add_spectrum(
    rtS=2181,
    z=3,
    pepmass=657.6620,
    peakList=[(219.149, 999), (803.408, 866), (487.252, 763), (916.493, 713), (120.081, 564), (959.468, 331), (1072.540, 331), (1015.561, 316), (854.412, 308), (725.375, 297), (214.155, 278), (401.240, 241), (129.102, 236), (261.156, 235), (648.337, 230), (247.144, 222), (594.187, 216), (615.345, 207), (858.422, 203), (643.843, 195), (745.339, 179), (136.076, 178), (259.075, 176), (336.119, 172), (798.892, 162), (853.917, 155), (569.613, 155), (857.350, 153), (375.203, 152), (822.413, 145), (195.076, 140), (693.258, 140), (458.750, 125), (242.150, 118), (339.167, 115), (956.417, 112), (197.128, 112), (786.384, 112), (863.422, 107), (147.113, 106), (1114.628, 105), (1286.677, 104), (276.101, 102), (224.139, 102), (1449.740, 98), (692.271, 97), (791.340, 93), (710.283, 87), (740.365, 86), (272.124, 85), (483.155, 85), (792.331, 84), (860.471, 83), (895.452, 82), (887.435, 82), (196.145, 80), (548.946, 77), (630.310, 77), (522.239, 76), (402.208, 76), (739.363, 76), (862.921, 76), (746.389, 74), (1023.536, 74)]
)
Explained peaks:
ion	m/z
y1 +K	147.11
y2 +N	261.16
y4 +PE	487.25
y5 +K	615.35
y6 +M	746.39
y7 +G	803.41
y7++	402.21
y8 +L	916.49
y8++	458.75
y9 +V	1015.56
y10 +V	1114.63
y12 +GD	1286.68
y12++	643.84
y13 +Y	1449.74
y13++	725.38
y14++ +M[Oxidation]	798.89
y15++ +Q	862.92
b2 +FV	247.14
b3 +Q	375.20
b4 +M[Oxidation]	522.24
b7 +YGD	857.35
b8 +V	956.42
y1-H2O	129.10
y7-NH3	786.38
y15-H2O++	853.92
y15-NH3++	854.41
a2	219.15
GDV internal	272.12
QM[Oxidation] internal	276.10
YGD internal	336.12
M[Oxidation]YGD internal	483.16
Imm-F	120.08
Imm-Y	136.08
y15++ M+1	863.42
ID: FVQM[Oxidation]YGDVVLGMKPENK
Match confidence: almost certain, 99%
Modified residues: oxidation on M4
Chemical formula: C88H139N21O26S2
Calculated mass: 1969.9642 Da
Precursor error: +0.0 ppm
Backbone bonds with an ion: 13 of 16
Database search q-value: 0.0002
Observed mass: 1969.964 Da

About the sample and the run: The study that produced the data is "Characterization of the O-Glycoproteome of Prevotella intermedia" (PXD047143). The biological material was derived from Prevotella intermedia ATCC 25611 = DSM 20706. Sample details: strain: ATCC 25611. Digestion of the proteins employed trypsin. Fragmentation was carried out by HCD, with Orbitrap Fusion Lumos as the instrument.